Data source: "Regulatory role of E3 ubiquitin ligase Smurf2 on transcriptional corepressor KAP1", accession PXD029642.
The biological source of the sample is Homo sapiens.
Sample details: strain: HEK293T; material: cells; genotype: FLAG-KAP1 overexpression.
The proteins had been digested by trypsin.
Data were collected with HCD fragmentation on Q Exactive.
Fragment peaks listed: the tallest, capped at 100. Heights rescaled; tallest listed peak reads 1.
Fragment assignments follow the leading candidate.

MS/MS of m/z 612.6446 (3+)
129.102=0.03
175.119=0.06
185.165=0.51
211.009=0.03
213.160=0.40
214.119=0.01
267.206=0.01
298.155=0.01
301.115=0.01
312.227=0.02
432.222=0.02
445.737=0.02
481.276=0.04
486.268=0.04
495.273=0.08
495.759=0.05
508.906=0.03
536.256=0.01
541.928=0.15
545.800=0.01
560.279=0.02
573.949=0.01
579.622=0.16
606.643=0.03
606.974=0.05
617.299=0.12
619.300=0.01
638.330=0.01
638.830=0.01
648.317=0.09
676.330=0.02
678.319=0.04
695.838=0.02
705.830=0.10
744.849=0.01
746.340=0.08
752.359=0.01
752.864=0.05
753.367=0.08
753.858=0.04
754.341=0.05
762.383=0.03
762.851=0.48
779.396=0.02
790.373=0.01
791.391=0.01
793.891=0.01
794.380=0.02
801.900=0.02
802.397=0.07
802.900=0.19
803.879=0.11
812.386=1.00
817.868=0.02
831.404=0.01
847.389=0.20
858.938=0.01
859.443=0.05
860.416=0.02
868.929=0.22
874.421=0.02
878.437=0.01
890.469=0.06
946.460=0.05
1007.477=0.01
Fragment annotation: 175.119 [y1] | 185.165 [a2] | 213.160 [b2] | 214.119 [int(VN)] | 312.227 [b3] | 432.222 [y3] | 445.737 [b8 2+] | 486.268 [b9-H2O 2+] | 495.273 [b9 2+] | 508.906 [y13 3+] | 541.928 [y14 3+] | 545.800 [b10 2+] | 560.279 [y4] | 579.622 [y15 3+] | 606.643 [precursor-H2O 3+] | 606.974 [precursor-NH3 3+] | 617.299 [y5] | 638.830 [b12 2+] | 705.830 [y12 2+] | 746.340 [y6] | 753.858 [y13-H2O 2+] | 754.341 [y13-NH3 2+] | 762.383 [b7] | 762.851 [y13 2+] | 803.879 [y14-NH3 2+] | 812.386 [y14 2+] | 831.404 [b15 2+] | 847.389 [y7] | 860.416 [y15-NH3 2+] | 868.929 [y15 2+] | 890.469 [b8] | 946.460 [y8]
Suggested sequence: VLVNDAQKVTEGQQER + a sodium ion in place of a proton (+21.982 Da) (site open), highly likely, 90%
Source protein: Transcription intermediary factor 1-beta (TRIM28, Q13263)
Protein positions: 312-327
Precursor neutral mass: 1834.912 Da